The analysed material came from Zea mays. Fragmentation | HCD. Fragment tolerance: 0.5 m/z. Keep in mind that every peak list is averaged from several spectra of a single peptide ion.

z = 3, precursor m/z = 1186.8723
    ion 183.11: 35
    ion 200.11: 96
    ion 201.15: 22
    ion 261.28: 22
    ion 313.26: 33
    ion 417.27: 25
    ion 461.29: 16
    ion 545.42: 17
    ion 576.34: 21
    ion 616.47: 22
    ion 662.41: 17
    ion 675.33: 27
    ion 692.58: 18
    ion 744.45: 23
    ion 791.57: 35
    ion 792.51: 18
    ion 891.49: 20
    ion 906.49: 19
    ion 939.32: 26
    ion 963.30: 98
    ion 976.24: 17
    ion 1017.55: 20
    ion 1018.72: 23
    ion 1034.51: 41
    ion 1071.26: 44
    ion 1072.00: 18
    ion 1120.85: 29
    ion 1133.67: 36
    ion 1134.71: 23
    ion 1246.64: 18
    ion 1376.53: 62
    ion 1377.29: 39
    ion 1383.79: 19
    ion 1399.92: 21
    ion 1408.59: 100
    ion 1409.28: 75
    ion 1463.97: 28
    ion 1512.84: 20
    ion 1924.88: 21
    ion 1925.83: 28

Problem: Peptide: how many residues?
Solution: Length: 33 residues.

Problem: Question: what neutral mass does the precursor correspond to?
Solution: 3557.595 Da, calculated as (m/z − 1.00728) × 3.

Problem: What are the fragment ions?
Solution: 261.28 y3 +GGK | 461.29 y5 +SL | 662.41 y7 +NS | 791.57 y8 +E | 906.49 y9 +D | 1034.51 y10 +Q | 1133.67 y11 +V | 1246.64 y12 +L | 1383.79 y13 +H | 692.58 y13^2+ | 1512.84 y14 +E | 1924.88 y18 | 963.30 y18^2+ | 1071.26 y20^2+ +SE | 1408.59 y26^2+ | 939.32 y26^3+ | 200.11 b2 +AQ | 313.26 b3 +L | 616.47 b6 +STD | 744.45 b7 +Q | 1017.55 y10-17 | 1018.72 y19-18^2+ | 183.11 b2-17 | 1120.85 y21^2+ or y31^3+ | 792.51 y8 M+1 | 1134.71 y11 M+1 | 1925.83 y18 M+1

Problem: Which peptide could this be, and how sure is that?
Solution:
#1 AQLSTDQPSDM(ox)EVSEPSLDEHLVQDENSSLGGK - 99%

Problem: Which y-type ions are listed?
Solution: y3, y5, y7, y8, y9, y10, y11, y12, y13, y14, y18, y20 and y26.